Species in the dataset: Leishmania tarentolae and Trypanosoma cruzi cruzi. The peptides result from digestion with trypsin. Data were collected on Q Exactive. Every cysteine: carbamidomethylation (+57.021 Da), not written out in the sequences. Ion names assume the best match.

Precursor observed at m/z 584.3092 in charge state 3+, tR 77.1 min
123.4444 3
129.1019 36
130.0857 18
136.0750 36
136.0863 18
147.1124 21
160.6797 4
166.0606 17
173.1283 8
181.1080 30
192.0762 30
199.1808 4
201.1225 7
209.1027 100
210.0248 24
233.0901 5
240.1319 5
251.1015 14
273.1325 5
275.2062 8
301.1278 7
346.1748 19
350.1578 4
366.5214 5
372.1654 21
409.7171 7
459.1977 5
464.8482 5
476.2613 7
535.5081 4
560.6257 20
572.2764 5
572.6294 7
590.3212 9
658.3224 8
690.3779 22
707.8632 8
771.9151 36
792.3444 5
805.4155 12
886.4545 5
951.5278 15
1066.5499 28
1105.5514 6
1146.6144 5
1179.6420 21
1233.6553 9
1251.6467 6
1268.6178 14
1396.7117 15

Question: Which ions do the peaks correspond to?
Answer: [(147.1124, "y(1) +K"), (275.2062, "y(2) +K"), (951.5278, "y(7)"), (476.2613, "y(7)++"), (1066.5499, "y(8) +D"), (1179.6420, "y(9) +I"), (590.3212, "y(9)++"), (690.3779, "y(11)++ +SL"), (771.9151, "y(12)++ +Y"), (560.6257, "y(13)+++ +H"), (209.1027, "b(2) +AH"), (372.1654, "b(3) +Y"), (459.1977, "b(4) +S"), (572.2764, "b(5) +L"), (129.1019, "y(1)-H2O"), (130.0857, "y(1)-NH3"), (181.1080, "a(2)"), (173.1283, "int. SL-CO"), (201.1225, "int. SL"), (233.0901, "int. YS-H2O"), (251.1015, "int. YS"), (273.1325, "int. HY-CO"), (301.1278, "int. HY"), (136.0750, "Y immonium")]

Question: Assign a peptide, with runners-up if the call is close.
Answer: AHYSLIDYDRIEKK
Reliability: very high